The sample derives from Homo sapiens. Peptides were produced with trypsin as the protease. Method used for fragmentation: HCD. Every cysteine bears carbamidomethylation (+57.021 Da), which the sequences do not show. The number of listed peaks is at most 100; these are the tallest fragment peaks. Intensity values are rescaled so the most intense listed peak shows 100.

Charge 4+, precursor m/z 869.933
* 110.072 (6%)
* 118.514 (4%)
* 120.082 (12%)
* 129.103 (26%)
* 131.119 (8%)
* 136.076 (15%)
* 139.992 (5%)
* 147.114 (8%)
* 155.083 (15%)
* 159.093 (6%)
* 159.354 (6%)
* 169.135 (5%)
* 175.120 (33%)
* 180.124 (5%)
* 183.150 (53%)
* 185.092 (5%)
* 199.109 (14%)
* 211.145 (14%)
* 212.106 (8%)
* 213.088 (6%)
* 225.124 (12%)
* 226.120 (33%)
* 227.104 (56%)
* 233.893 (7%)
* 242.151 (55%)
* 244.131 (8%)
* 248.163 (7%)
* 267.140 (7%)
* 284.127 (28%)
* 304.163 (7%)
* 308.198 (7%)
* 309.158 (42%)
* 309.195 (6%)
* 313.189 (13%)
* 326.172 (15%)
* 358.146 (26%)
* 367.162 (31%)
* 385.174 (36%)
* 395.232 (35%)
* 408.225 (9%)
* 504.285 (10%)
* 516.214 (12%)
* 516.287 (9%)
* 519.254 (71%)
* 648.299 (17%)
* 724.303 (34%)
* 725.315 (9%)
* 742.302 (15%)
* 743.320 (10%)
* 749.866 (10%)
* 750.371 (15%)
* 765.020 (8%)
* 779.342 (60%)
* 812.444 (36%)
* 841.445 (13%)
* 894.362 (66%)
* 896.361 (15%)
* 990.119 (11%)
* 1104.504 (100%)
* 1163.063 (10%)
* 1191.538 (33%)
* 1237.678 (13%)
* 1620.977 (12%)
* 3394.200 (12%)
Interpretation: LQALKEEPQTVPEMPGETPPLSPIDMESQER (90%)
PTMs: none | Chemical formula: C149H242N38O53S2 | Theoretical neutral mass: 3475.6851 Da | Bond coverage: 12 of 30 | Protein match: Transcription factor Jun (JUN, P05412) | Order not fixed by the main ion series: L1-Q2, L4-V11, P12-T18, P19-L21, P23-I24, S28-Q29
Peak labels: int PG at 155.083; y1 at 175.120; int PL-28 at 183.150; int SP at 185.092; int TP at 199.109; int PL at 211.145; b2-17 at 225.124; int PQ at 226.120; int EP at 227.104; b2 at 242.151; int PGE at 284.127; y2 at 304.163; int PPL at 308.198; b3 at 313.189; int VPE at 326.172; int PEM at 358.146; int PGET at 385.174; int PPLS at 395.232; y4 at 519.254; y5 at 648.299; y13^2+ at 749.866; y13^2+ iso1 at 750.371; y6 at 779.342; y7 at 894.362; y9 at 1104.504; y10 at 1191.538; b11 at 1237.678